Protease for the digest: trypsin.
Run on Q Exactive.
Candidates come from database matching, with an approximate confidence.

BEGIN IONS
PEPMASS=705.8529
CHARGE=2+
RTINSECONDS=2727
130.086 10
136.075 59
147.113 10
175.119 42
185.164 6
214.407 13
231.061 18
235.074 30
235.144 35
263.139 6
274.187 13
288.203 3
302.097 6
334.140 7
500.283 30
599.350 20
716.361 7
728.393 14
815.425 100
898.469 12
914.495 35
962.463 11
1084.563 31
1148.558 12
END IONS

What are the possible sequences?
- YVSM[Oxidation]VSQ[Deamidated]VPEVR - 99%

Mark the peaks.
Imm-Y 136.075, y1 175.119, internal-SM[Oxidation] 235.074, a2 235.144, b2 263.139, y2 274.187, internal-VSM[Oxidation] 334.140, y4 500.283, y5 599.350, y6 728.393, y7 815.425, y8 914.495, y10-64 1084.563, y10 1148.558

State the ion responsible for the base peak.
At m/z 815.425 the ion is y7, which denotes the last 7 residues (SQVPEVR), charge 1+.